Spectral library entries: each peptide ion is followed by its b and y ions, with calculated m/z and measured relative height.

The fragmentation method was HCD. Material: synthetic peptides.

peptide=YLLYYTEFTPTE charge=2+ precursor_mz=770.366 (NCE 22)
148.060=9 y1
249.108=5 y2
277.155=18 b2
346.161=100 y3
390.239=13 b3
447.209=18 y4
553.302=9 b4
716.365=5 b5
723.320=6 y6
817.413=5 b6
824.367=8 y7
946.456=7 b7
987.431=3 y8
1093.524=9 b8
1150.494=4 y9
1194.572=17 b9

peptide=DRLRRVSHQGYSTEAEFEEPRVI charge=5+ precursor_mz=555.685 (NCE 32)
132.102=15 y1
242.666=7 y4 2+
387.271=3 y3
445.243=5 y7 2+
456.913=4 b11 3+
484.324=100 y4
485.924=7 b12 3+
519.606=9 b13 3+
562.620=72 b14 3+
586.299=57 b15 3+
613.367=37 y5
629.314=76 b16 3+
678.336=5 b17 3+
721.351=6 b18 3+
742.409=42 y6
843.427=21 b14 2+
878.945=16 b15 2+
889.478=21 y7
943.467=12 b16 2+
1018.520=3 y8

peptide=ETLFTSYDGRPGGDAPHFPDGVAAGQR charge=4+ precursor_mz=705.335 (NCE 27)
175.119=6 y1
231.098=16 b2
344.182=10 b3
360.199=2 y3
431.236=2 y4
435.725=11 y9 2+
491.250=3 b4
502.273=5 y5
509.259=9 y10 2+
577.789=6 y11 2+
621.307=14 y19 3+
626.315=9 y12 2+
634.301=3 b11 2+
650.299=2 b18 3+
658.363=8 y7
659.649=9 y20 3+
661.834=12 y13 2+
714.003=20 y21 3+
743.014=62 y22 3+
773.390=4 y8
776.697=100 y23 3+
820.380=6 b24 3+
824.895=7 y17 2+
825.719=62 y24 3+
863.414=25 y25 3+
870.443=55 y9
901.411=3 b17 2+
931.456=3 y19 2+
1017.511=7 y10

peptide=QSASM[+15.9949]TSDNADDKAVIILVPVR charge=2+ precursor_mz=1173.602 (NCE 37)
175.119=36 y1
216.098=9 b2
287.135=9 b3
371.240=100 y3
374.167=6 b4
470.309=34 y4
583.393=29 y5
696.477=39 y6
809.561=32 y7
908.629=30 y8
913.505=4 y17 2+
979.666=35 y9
1107.761=39 y10
1222.788=27 y11
1337.815=21 y12
1408.852=13 y13
1522.895=15 y14
1637.922=7 y15
1724.954=11 y16
1826.002=6 y17

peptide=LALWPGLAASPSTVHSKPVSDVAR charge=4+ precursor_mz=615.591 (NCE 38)
175.119=27 y1
185.128=100 b2
246.156=5 y2
298.213=52 b3
345.224=48 y3
365.868=4 y10 3+
372.206=12 y7 2+
436.253=1 y8 2+
460.251=5 y4
479.769=3 y9 2+
484.292=23 b4
493.935=12 y14 3+
522.946=5 y15 3+
547.283=19 y5
548.299=34 y10 2+
597.833=6 y11 2+
638.360=11 b19 3+
638.366=11 b6
646.352=6 y6
648.357=9 y12 2+
659.357=6 y20 3+
691.873=11 y13 2+
740.399=61 y14 2+
743.405=89 y7
751.450=4 b7
783.915=31 y15 2+
819.434=30 y16 2+
822.487=3 b8
854.952=26 y17 2+
871.500=20 y8
911.495=5 y18 2+
940.005=13 y19 2+
958.532=39 y9
988.532=3 y20 2+
1077.609=2 b11
1095.591=32 y10
1194.659=5 y11
1295.707=2 y12
1382.739=3 y13
1479.791=6 y14
1566.823=2 y15

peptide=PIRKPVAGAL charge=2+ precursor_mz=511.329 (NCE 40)
132.102=100 y1
203.139=48 y2
211.144=17 b2
260.160=7 y3
296.700=23 b5 2+
331.198=5 y4
346.234=30 b6 2+
367.245=56 b3
381.753=30 b7 2+
410.264=31 b8 2+
445.782=25 b9 2+
495.340=89 b4
527.319=5 y6
592.393=15 b5
655.414=3 y7
691.461=49 b6
762.498=38 b7
811.515=28 y8
819.520=45 b8
890.557=17 b9
924.599=17 y9